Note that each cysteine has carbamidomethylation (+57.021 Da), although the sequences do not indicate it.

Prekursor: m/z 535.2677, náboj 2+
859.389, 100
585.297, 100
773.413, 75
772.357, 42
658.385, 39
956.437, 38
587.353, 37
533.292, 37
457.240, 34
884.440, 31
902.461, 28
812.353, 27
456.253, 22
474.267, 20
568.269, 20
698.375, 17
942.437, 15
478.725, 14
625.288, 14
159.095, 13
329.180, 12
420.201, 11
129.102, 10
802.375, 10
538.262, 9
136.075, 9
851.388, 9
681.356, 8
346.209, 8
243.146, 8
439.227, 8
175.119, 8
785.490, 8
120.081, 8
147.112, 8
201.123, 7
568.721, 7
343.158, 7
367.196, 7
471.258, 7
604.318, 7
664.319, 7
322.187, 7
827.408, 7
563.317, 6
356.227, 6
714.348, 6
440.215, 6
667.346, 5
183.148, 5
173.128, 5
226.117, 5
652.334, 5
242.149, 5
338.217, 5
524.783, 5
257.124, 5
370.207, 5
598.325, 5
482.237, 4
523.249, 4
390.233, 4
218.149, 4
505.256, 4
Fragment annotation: y1 +R 175.119 | y2 +F 322.187 | y4 +SE 538.262 | y5 +S 625.288 | y6 +F 772.357 | y7 +S 859.389 | y8 +P 956.437 | y8++ 478.725 | a2 183.148 | immonium F 120.081
Best hit: LPSFSSEFR
Assignment confidence: very strong, 99%
Other contenders: none
Chemical formula: C49H72N12O15
Matched intensity: 24%
Bond coverage: 7 of 8
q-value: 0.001
From protein: Uncharacterized protein (PPAR00522_LOCUS15296, A0A7S0V633)
Residues whose order the peaks leave open: S6-E7

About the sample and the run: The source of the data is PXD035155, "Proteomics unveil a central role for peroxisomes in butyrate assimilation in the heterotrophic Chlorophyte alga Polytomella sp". The sample was sourced from Polytomella sp. SAG 198.80. Experimental condition: strain: SAG 198.80; material: cells; medium: HBP medium with butyrate (1 gC/L); time: exponential growth phase. Proteolysis: trypsin. Measurements were performed with Q Exactive HF as the instrument.